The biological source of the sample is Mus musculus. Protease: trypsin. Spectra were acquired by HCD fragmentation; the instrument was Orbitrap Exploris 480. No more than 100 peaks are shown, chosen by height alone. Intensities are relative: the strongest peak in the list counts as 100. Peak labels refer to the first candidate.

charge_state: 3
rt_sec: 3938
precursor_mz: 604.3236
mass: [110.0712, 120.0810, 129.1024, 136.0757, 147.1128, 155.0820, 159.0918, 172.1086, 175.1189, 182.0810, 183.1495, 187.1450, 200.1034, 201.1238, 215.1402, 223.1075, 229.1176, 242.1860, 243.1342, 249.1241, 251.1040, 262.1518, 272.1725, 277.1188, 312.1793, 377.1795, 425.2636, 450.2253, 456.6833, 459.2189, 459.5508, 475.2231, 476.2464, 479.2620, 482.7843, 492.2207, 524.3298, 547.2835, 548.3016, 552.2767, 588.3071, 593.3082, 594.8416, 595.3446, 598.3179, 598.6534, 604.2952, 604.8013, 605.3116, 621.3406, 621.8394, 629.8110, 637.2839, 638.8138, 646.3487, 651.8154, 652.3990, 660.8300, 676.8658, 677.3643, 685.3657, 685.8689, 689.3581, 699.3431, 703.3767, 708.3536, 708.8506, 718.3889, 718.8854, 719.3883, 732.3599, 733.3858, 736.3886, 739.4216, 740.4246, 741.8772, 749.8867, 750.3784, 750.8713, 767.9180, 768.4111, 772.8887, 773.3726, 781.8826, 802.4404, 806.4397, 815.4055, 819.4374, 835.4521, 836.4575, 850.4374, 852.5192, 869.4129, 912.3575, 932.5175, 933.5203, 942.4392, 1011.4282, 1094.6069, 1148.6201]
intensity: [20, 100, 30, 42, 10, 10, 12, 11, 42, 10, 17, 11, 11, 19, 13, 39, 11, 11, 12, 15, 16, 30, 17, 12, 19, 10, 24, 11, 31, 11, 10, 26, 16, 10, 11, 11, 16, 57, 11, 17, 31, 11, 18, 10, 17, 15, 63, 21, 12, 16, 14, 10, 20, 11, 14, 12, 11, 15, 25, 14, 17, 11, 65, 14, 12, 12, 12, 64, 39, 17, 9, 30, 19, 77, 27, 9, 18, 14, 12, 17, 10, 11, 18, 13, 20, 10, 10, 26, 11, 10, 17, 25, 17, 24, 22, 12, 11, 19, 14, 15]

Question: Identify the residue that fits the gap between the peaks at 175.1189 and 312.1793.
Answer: A residue mass of 137.0589, that of histidine (H), matches the observed gap of 137.0604.

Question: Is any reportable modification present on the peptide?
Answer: No, nothing to report.

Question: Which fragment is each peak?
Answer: 110.0712 Imm-H, 120.0810 Imm-F, 172.1086 a(2), 175.1189 y(1), 200.1034 b(2), 312.1793 y(2), 425.2636 y(3), 524.3298 y(4), 552.2767 b(5)-H2O, 598.3179 p-H2O 3+, 598.6534 p-H2O 3+ isotope, 621.3406 y(10) 2+, 621.8394 y(10) 2+ isotope, 652.3990 y(5), 676.8658 y(11)-NH3 2+, 677.3643 y(11)-NH3 2+ isotope, 685.3657 y(11) 2+, 685.8689 y(11) 2+ isotope, 699.3431 b(6)-H2O, 739.4216 y(6), 740.4246 y(6) isotope, 749.8867 y(12) 2+, 806.4397 y(13) 2+, 852.5192 y(7), 942.4392 b(8)-NH3, 1094.6069 y(9)

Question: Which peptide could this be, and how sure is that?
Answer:
- QALEQFNQLSQVLHR (prob. 99%)